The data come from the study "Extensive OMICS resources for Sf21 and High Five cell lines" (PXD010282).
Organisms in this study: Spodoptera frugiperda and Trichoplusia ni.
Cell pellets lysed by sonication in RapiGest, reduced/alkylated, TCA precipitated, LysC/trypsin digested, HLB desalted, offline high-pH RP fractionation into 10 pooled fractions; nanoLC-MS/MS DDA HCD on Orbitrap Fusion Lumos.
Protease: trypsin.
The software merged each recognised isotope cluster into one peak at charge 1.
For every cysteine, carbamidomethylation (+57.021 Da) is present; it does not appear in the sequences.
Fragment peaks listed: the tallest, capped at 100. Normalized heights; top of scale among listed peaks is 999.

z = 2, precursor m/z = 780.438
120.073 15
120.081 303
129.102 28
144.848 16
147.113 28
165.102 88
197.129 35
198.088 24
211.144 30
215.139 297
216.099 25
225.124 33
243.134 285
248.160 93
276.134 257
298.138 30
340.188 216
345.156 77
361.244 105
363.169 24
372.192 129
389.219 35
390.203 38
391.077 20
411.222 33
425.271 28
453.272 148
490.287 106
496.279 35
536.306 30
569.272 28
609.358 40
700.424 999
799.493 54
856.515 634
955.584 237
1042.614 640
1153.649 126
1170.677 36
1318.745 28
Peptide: ELFQSVGVPLEITK [0.99]
Source protein: Uncharacterized protein LOC113505345 (LOC113505345, A0A7E5WU39)
Protein positions: 470-483
Precursor neutral mass: 1558.861 Da
Stretches of unproven order: E1-L2, P9-L10
Marked peaks:
m/z 120.081: immonium F
m/z 129.102: y1-H2O
m/z 147.113: y1
m/z 197.129: VP internal
m/z 198.088: QS-H2O internal
m/z 211.144: PL internal
m/z 215.139: a2
m/z 216.099: QS internal
m/z 225.124: b2-H2O
m/z 243.134: b2
m/z 248.160: y2
m/z 276.134: FQ internal
m/z 340.188: PLE internal
m/z 345.156: FQS-H2O internal
m/z 361.244: y3
m/z 363.169: FQS internal
m/z 372.192: b3-H2O
m/z 389.219: LFQ internal
m/z 390.203: b3
m/z 453.272: PLEI internal
m/z 490.287: y4
m/z 700.424: y6
m/z 799.493: y7
m/z 856.515: y8
m/z 955.584: y9
m/z 1042.614: y10
m/z 1153.649: y11-NH3
m/z 1170.677: y11